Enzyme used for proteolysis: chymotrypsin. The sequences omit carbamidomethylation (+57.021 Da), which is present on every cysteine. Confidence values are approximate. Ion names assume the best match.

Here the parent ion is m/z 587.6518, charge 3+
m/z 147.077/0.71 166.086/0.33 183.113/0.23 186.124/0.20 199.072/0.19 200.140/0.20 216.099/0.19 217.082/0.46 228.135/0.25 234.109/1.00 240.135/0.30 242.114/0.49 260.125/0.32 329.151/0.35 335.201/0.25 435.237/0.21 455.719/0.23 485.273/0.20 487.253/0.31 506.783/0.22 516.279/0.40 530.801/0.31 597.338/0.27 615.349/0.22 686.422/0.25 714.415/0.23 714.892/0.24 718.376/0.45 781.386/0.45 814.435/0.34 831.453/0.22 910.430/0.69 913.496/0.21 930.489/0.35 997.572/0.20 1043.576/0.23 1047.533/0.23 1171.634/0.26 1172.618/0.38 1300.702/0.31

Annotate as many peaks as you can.
147.077 (y1); 234.109 (y2); 718.376 (y6); 831.453 (y7); 1047.533 (y9); 166.086 (b3^2+); 516.279 (b5); 615.349 (b6); 714.415 (b7); 930.489 (b9); 1043.576 (b10); 1172.618 (b11); 1300.702 (b12); 714.892 (b13^2+); 216.099 (y2-H2O); 217.082 (y2-NH3); 814.435 (y7-NH3); 597.338 (b6-H2O); 686.422 (a7); 186.124 (internal-GK); 200.140 (internal-QV-CO); 228.135 (internal-QV); 485.273 (internal-EKQV)

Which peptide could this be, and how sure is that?
#1 KSDGKVVSEIEKQVSQ (prob. 0.99)

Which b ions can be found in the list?
b3, b5, b6, b7, b9, b10, b11, b12 and b13.

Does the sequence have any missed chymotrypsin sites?
No missed sites.

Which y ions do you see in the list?
y1, y2, y6, y7 and y9.

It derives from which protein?
Small ribosomal subunit protein eS7 (rps-7, Q23312), residues 10 to 25.